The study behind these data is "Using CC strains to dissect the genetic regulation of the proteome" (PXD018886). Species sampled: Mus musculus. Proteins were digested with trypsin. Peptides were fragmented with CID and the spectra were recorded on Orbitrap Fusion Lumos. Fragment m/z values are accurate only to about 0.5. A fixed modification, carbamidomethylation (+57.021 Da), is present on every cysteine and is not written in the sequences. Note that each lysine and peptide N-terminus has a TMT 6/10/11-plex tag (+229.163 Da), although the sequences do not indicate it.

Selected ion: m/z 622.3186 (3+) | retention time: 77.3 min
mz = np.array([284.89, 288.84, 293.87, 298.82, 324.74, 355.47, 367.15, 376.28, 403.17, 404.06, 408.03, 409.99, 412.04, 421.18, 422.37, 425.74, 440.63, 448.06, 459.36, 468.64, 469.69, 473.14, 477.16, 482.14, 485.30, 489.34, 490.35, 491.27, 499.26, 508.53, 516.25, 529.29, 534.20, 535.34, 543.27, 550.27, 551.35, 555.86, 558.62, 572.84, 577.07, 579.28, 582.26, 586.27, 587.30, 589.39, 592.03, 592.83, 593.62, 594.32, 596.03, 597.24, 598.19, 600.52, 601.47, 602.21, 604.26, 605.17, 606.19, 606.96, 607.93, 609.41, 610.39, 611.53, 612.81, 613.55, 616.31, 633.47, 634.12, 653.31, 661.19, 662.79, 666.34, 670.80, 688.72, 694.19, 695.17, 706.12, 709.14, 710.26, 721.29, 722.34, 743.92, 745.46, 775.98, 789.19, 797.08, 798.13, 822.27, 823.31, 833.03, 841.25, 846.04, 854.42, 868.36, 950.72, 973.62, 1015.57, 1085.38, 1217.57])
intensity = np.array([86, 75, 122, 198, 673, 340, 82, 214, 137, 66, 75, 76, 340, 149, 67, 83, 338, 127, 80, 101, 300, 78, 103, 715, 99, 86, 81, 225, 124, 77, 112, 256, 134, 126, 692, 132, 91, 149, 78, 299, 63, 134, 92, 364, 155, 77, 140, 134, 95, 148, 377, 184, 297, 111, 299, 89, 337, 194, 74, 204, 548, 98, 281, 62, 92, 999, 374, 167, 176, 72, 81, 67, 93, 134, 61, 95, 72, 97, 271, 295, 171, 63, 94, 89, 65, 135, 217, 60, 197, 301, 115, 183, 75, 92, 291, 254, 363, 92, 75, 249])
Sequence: RFDTTFFLCCLR (near certain, 99%)
Modifications: only the fixed ones
Chemical formula: C81[13C]4H130N21[15N]O21S2
Theoretical neutral mass: 1863.9327 Da
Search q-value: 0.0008
Order not shown by the fragments: R1-D3, C10-L11
Ion assignments: 324.74 b3++; 607.93 y4+; 616.31 precursor-H2O+++; 572.84 b7++; 868.36 y6+; 1217.57 y9+; 721.29 y5+; 448.06 y3+; 499.26 b6++; 516.25 b2-NH3+; 609.41 y9++; 1015.57 y7+; 558.62 y8++; 508.53 y7++; 846.04 b11++; 722.34 y5+ isotope